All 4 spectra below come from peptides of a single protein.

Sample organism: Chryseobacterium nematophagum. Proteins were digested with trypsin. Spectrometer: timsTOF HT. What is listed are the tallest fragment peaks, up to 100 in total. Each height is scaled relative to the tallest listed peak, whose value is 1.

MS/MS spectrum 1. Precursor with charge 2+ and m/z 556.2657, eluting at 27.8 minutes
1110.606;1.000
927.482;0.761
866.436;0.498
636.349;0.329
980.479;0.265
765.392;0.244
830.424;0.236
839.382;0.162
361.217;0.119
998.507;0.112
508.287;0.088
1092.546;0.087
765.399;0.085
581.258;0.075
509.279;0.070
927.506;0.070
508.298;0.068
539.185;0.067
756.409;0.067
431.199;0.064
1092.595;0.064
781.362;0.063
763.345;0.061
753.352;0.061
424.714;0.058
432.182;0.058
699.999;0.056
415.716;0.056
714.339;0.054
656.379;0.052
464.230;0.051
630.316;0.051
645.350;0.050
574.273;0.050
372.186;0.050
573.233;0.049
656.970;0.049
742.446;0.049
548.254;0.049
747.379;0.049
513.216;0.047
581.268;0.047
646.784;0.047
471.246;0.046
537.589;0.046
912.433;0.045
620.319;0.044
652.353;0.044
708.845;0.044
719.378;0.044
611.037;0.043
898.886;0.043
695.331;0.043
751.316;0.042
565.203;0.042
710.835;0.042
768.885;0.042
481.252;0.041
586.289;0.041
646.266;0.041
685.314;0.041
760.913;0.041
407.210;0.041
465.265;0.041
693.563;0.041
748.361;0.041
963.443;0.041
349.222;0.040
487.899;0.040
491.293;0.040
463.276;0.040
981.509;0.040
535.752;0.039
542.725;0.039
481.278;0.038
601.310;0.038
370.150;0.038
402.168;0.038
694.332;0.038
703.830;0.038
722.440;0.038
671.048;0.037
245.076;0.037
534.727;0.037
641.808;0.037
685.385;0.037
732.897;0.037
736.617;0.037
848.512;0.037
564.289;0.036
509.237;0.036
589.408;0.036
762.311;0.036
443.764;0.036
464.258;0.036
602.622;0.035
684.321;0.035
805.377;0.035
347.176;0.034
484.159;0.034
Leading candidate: MNTEQFVSR
Assignment confidence: 99%
Lower-ranked matches: none found
Peak assignments:
y(7)	866.436
y(5)	636.349
y(8)	980.479
y(6)	765.392
y(3)	361.217
y(4)	508.287
y(7)-18^2	424.714
y(6)-18	747.379
b(6)	751.316
y(6)-17	748.361
y(8)-17	963.443

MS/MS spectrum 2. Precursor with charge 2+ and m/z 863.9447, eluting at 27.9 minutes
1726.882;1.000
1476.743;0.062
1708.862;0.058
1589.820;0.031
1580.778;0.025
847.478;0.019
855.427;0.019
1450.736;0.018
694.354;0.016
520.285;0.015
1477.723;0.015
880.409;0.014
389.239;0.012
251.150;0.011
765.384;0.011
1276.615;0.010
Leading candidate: HISINEADKQAMLEK
Assignment confidence: 99%
Lower-ranked matches: none found
Peak assignments:
precursor	1726.882
y(13)	1476.743
y(14)	1589.820
b(14)	1580.778
y(7)	847.478
precursor-17^2	855.427
b(6)	694.354
y(4)	520.285
b(8)	880.409
y(3)	389.239
b(2)	251.150
b(7)	765.384
y(11)	1276.615

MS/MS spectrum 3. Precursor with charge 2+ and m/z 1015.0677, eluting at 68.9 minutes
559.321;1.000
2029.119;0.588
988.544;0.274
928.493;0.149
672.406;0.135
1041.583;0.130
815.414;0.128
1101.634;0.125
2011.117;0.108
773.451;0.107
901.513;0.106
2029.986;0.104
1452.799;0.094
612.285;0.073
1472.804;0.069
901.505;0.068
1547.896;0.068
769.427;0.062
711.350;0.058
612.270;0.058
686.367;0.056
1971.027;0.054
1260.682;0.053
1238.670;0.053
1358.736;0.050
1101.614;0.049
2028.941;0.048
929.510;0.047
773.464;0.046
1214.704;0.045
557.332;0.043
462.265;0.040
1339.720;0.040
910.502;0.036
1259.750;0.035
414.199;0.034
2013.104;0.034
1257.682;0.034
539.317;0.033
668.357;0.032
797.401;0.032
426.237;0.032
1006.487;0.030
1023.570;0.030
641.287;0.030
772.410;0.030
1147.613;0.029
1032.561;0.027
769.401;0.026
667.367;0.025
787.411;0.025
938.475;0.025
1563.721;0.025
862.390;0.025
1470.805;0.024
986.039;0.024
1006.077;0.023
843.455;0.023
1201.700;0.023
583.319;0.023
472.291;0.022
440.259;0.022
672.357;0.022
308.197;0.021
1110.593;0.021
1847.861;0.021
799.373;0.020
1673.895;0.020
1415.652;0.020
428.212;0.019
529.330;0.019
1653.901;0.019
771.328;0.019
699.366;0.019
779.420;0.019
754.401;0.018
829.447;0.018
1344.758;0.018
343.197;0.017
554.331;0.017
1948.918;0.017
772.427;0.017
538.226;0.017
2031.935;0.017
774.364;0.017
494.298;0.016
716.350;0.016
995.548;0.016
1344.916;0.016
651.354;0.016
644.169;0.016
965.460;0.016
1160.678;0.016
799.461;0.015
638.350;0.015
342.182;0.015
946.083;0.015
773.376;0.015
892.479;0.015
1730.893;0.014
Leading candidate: IGVSSIEELLSQTIPSSIR
Assignment confidence: 99%
Lower-ranked matches: none found
Peak assignments:
y(5)	559.321
precursor	2029.119
y(9)	988.544
b(9)	928.493
y(6)	672.406
b(10)	1041.583
b(8)	815.414
y(10)	1101.634
y(7)	773.451
y(8)	901.513
b(14)-18	1452.799
y(13)	1472.804
b(7)	686.367
b(12)-18	1238.670
y(11)	1214.704
b(6)	557.332
y(4)	462.265
b(13)-18	1339.720
b(9)-18	910.502
b(6)-18	539.317
b(7)-18	668.357
b(8)-18	797.401
b(5)-18	426.237
b(10)-18	1023.570
b(14)	1470.805
b(11)-18	1110.593
int. QTI	343.197

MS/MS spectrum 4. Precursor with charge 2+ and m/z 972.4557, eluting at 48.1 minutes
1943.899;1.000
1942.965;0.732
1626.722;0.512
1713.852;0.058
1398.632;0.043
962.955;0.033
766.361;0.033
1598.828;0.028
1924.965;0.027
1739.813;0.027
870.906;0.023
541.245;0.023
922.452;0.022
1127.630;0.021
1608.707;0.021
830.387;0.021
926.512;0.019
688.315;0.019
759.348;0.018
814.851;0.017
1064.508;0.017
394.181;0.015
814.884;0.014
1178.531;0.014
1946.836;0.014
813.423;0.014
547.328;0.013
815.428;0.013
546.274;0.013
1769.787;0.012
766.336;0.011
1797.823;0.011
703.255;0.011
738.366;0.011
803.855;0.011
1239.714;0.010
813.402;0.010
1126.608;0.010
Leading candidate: FGIPMGYGGPHAAFFSC[Carbamidomethyl]K
Assignment confidence: 99%
Lower-ranked matches: none found
Peak assignments:
precursor	1943.899
y(15)	1626.722
y(13)	1398.632
b(7)	766.361
y(16)	1739.813
y(4)	541.245
y(15)-18	1608.707
y(7)	830.387
y(5)	688.315
y(6)	759.348
y(9)	1064.508
y(3)	394.181
y(11)	1178.531
b(5)	546.274
a(17)	1769.787
b(17)	1797.823
a(7)	738.366

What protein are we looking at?
glycine dehydrogenase (aminomethyl-transferring) (gcvP, A0A3M7TGG4).

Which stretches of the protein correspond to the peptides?
MNTEQFVSR (1-9), HISINEADKQAMLEK (10-24), IGVSSIEELLSQTIPSSIR (25-43), FGIPMGYGGPHAAFFSCK (269-286).

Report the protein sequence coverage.
The peptides include 61 of the 952 residues of the protein (6%).